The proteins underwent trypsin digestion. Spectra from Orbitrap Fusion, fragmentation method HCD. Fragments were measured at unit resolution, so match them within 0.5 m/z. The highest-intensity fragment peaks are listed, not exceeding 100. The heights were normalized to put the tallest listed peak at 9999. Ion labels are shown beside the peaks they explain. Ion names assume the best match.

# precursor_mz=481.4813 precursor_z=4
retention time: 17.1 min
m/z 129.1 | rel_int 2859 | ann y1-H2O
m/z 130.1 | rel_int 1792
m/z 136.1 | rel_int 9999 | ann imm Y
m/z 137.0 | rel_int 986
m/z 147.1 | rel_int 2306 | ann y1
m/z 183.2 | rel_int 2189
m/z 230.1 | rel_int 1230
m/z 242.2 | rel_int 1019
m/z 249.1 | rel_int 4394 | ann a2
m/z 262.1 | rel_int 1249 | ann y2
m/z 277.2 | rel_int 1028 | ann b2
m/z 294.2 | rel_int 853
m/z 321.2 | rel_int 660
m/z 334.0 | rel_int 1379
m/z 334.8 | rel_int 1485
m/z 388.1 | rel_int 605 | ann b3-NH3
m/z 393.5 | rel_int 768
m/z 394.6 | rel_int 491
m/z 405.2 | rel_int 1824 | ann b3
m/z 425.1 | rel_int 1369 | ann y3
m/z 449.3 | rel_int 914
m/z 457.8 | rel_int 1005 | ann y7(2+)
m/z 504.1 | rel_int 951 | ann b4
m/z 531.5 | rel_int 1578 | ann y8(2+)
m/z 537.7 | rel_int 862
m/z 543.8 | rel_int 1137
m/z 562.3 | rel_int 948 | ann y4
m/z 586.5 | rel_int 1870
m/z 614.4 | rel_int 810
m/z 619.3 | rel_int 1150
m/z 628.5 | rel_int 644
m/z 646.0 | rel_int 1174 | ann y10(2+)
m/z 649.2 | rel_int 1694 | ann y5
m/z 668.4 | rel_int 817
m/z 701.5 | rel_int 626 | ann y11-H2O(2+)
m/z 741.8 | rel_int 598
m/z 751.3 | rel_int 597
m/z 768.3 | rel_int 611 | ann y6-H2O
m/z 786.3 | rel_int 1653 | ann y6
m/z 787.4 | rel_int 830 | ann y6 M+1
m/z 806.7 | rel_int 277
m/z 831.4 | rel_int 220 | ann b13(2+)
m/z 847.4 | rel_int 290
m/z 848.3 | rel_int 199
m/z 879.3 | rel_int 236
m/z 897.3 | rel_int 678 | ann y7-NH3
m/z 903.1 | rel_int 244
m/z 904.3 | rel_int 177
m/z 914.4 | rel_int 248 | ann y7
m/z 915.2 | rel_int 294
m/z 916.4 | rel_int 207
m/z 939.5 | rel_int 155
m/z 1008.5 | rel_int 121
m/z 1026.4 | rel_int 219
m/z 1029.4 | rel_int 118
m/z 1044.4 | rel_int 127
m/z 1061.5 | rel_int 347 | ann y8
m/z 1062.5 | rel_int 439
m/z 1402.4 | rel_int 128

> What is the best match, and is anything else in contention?
YLQVETQFQHSHYDK
Estimated confidence: 99%

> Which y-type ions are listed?
y1, y2, y3, y4, y5, y6, y7, y8 and y10.

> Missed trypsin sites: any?
Zero missed sites.

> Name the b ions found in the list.
b2, b3, b4 and b13.